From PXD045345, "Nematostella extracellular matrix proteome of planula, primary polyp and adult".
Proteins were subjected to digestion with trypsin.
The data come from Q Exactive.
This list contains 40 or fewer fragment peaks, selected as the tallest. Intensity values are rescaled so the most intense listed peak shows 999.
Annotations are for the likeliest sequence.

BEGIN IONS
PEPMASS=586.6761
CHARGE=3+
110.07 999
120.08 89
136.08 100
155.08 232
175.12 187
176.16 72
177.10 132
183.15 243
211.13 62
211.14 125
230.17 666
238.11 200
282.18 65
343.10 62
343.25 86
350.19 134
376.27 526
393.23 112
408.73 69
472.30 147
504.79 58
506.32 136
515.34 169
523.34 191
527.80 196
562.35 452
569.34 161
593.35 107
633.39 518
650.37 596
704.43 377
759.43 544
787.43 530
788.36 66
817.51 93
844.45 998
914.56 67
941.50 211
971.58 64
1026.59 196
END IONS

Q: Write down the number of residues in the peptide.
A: Its length is 12 residues.

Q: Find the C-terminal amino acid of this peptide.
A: K = lysine.

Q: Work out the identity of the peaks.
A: 110.07 (Imm-H), 136.08 (Imm-Y), 155.08 (internal GP), 183.15 (internal PL-CO), 211.14 (internal PL), 230.17 (cleaved tag), 282.18 (internal PLA), 376.27 (y(1)), 393.23 (b(1)), 506.32 (b(2)), 527.80 (b(8)(2+)), 562.35 (y(2)), 593.35 (b(3)), 633.39 (y(3)), 650.37 (b(4)), 704.43 (y(4)), 759.43 (a(5)), 787.43 (b(5)), 817.51 (y(5)), 844.45 (b(6)), 914.56 (y(6)), 941.50 (b(7)), 971.58 (y(7))

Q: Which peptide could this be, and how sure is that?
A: [TMT6plex]-YISGHGPLAAWK[TMT6plex] (firm, 99%)

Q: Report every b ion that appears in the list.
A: b1, b2, b3, b4, b5, b6, b7 and b8.

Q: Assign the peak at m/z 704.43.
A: m/z 704.43 is due to y(4), that is, the last 4 residues (AAWK), charge 1+.

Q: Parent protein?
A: 60S ribosomal protein L10 (NEMVEDRAFT_v1g178746, A7RJH6), residues 199 to 210.

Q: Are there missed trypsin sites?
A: No, none.